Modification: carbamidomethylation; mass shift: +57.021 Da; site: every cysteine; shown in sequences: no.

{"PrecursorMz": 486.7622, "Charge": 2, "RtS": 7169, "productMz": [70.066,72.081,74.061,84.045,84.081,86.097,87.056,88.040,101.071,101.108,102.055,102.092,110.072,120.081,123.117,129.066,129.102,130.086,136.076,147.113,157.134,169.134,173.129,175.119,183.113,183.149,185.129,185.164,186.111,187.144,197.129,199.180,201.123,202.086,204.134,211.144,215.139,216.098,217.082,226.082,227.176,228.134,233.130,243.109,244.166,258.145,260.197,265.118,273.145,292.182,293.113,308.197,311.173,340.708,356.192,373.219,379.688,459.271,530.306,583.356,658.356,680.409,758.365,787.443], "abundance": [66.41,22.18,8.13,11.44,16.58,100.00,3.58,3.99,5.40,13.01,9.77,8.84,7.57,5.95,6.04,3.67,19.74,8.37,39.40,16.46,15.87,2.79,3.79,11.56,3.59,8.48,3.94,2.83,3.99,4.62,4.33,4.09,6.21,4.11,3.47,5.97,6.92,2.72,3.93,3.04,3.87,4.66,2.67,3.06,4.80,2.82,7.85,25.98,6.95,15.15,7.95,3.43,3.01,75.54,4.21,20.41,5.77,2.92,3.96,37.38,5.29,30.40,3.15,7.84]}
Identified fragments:
70.07: imm P
74.06: imm T
84.05: imm E-H2O
86.10: imm L/I
102.06: imm E
136.08: imm Y
175.12: y1
183.15: internal PI-CO
211.14: internal PI
265.12: a2
292.18: y5++
293.11: b2
308.20: internal PPI
340.71: y6++
356.19: y3-NH3
373.22: y3
583.36: y5
680.41: y6
First choice: YEPPIPTR - 0.85
Modifications: none
Chemical formula: C45H69N11O13
Theoretical neutral mass: 971.5076 Da
Mass error: +2.3 ppm
Bond coverage: 4 of 7
Precursor neutral mass: 971.510 Da
Order not fixed by the main ion series: Y1-E2, P4-I5, P6-T7

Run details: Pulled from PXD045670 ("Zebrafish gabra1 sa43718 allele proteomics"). Sample: Danio rerio. Conditions of this sample: material: whole brain homogenate. The digest was prepared with trypsin. Measured on Q Exactive.